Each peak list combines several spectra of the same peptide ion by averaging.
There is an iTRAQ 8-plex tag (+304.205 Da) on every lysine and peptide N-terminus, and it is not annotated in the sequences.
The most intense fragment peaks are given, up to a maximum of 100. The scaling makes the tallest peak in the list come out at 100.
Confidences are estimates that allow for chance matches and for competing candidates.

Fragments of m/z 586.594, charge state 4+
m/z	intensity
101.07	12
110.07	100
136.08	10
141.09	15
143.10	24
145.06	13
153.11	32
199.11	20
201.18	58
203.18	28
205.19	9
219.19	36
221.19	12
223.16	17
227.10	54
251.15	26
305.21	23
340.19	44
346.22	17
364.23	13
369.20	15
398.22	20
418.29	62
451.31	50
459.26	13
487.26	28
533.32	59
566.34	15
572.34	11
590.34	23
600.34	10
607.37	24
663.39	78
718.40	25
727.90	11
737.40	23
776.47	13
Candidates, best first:
* LDGQPELFIHIIPDK | very strong
PTMs: only the fixed ones
Intensity explained: 68%
Bonds covered: 8 of 14
Fragment ions: {"451.31": "y1", "566.34": "y2", "663.39": "y3", "776.47": "y4", "418.29": "b1", "533.32": "b2", "590.34": "b3", "718.40": "b4", "199.11": "int(PE-28)", "223.16": "int(IH-28)", "227.10": "int(PE)", "251.15": "int(IH)", "340.19": "int(PEL)", "364.23": "int(IHI)", "398.22": "int(FIH)", "487.26": "int(PELF)", "600.34": "int(PELFI)", "737.40": "int(PELFIH)", "101.07": "imm Q", "110.07": "imm H", "305.21": "whole tag"}

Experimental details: The biological material was derived from Arabidopsis thaliana. The method of fragmentation was HCD.